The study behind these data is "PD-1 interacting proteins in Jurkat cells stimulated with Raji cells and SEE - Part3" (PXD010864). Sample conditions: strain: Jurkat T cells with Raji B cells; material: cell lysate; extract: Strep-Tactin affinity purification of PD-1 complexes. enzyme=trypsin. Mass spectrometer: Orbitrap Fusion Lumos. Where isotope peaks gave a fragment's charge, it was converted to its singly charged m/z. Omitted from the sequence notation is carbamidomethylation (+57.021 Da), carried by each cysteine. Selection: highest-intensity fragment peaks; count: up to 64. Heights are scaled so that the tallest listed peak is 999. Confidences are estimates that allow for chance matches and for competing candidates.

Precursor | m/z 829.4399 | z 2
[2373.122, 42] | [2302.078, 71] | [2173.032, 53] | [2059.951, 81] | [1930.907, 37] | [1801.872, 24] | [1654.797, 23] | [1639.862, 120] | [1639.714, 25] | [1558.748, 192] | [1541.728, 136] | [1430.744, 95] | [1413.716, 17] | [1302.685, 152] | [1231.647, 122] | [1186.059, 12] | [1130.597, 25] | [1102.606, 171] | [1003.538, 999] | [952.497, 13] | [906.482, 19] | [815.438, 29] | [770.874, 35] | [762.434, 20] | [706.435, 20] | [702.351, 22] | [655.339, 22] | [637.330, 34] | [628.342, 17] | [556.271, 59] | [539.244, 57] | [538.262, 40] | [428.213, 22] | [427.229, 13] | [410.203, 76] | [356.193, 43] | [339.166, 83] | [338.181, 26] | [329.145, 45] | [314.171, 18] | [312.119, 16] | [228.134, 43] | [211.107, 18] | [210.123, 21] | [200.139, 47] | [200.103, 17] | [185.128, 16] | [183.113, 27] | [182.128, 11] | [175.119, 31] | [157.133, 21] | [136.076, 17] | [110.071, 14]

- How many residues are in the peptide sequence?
  It contains 15 residues.

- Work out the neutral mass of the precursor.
  1656.865 Da, from (m/z − 1.00728) × 2.

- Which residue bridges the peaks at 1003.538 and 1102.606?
  The observed gap, 99.068, agrees with the residue mass of valine (V), 99.068.

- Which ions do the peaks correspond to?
  175.119 is y1 +R, 762.434 is y6, 906.482 is y8 +GS, 1003.538 is y9 +P, 1102.606 is y10 +V, 1231.647 is y11 +E, 1302.685 is y12 +A, 1430.744 is y13 +Q, 228.134 is b2 +QV, 356.193 is b3 +Q, 427.229 is b4 +A, 556.271 is b5 +E, 655.339 is b6 +V, 1413.716 is y13-NH3, 210.123 is b2-H2O, 211.107 is b2-NH3, 338.181 is b3-H2O, 339.166 is b3-NH3, 410.203 is b4-NH3, 538.262 is b5-H2O, 539.244 is b5-NH3, 637.330 is b6-H2O, 200.139 is a2, 200.103 is int QA, 329.145 is int QAE, 428.213 is int VQAE

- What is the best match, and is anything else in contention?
  QVQAEVPGSPIFVMR
Assignment confidence: 99%

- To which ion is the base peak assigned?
  The peak at m/z 1003.538 is y9: the last 9 residues (PGSPIFVMR), charge 1+.

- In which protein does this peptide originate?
  Acetyl-CoA carboxylase 1 (ACACA, Q13085), residues 336 to 350.

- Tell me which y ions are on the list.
  y1, y6, y8, y9, y10, y11, y12 and y13.

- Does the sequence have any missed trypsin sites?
  No, none.